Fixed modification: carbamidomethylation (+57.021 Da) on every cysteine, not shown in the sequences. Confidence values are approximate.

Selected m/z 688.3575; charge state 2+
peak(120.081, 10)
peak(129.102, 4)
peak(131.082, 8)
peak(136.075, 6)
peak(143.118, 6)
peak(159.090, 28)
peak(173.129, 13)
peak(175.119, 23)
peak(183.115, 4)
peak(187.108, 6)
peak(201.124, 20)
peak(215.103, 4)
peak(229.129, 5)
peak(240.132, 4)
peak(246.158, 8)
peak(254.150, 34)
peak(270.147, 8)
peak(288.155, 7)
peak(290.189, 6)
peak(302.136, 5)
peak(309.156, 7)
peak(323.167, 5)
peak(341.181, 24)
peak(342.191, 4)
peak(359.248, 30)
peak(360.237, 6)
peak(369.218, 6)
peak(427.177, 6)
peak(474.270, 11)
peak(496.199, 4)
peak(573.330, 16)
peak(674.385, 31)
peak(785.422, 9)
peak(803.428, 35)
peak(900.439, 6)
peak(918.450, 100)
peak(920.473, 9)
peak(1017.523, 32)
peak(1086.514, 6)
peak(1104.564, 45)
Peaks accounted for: y_1 at 175.119, y_2 at 246.158, y_4 at 474.270, y_5 at 573.330, y_6 at 674.385, y_7 at 803.428, y_8 at 918.450, y_9 at 1017.523, y_10 at 1104.564, y_2-NH3 at 229.129, y_7-H2O at 785.422, y_8-H2O at 900.439, b_3-H2O at 254.150, b_4-H2O at 341.181, a_2 at 131.082, int(SL-CO) at 173.129, int(SL-H2O) at 183.115, int(SV) at 187.108, int(SL) at 201.124, int(VD) at 215.103, int(SLS-H2O) at 270.147, int(SLS) at 288.155, int(SVD) at 302.136
Interpretation: ASLSVDETVDLAR (prob. 99%)
Elemental formula: C57H98N16O23
Error: +1.0 ppm
Explained intensity: 75%
Protein match: Glycine--tRNA ligase beta subunit (glyS, Q97PW6)
Residues: 375-387
Taxon: Streptococcus pneumoniae
Stretches of unproven order: A1-L3, D10-L11

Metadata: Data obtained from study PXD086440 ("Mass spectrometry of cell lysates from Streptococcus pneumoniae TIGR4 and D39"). Organisms in this study: Streptococcus pneumoniae TIGR4 and Streptococcus pneumoniae D39. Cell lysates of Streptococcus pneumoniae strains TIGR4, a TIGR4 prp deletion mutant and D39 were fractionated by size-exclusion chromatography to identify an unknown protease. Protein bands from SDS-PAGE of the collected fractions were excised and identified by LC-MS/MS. Recorded for this sample: strain: TIGR4; genotype: wild type; material: cell lysate; extract: size-exclusion fractions 4-5, >10 kDa, SDS-PAGE band. Peptides were generated by digestion with trypsin. MS/MS acquired on Q Exactive HF.